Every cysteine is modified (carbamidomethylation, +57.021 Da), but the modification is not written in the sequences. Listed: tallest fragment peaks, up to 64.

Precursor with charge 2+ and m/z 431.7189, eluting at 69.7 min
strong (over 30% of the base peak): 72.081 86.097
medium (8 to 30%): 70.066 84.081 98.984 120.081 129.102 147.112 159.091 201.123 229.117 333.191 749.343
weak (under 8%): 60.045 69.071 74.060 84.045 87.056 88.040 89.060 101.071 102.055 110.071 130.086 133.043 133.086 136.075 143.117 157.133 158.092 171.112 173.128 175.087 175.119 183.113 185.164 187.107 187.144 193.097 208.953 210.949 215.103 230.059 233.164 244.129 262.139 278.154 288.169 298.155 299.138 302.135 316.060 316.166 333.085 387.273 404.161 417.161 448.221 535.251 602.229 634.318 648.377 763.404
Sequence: IDVSDWK
Reliability: near certain
Also possible: none
Modified residues: none; Formula: C39H59N9O13; Error: +0.0 ppm; Bonds covered: 6 of 6; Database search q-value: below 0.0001; From protein: E3 ubiquitin-protein ligase SMURF2 (Smurf2, A2A5Z6); Measured neutral mass: 861.423 Da; Order taken from the database: none
Matched peaks:
y1 147.112
y2 333.191
y3 448.221
y4 535.251
y5 634.318
y6 749.343
b2 229.117
y1-H2O 129.102
y1-NH3 130.086
y2-NH3 316.166
a2 201.123
internal VS 187.107
internal DV 215.103
internal DVS 302.135
internal DVSD 417.161
imm S 60.045
imm V 72.081
imm K-NH3 84.081
imm L/I 86.097
imm D 88.040
imm W 159.091

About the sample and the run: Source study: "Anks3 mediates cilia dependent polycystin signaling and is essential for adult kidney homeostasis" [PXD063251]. Sample source (organism): Mus musculus. Protein cleavage by trypsin. The peptides were measured on Q Exactive Plus.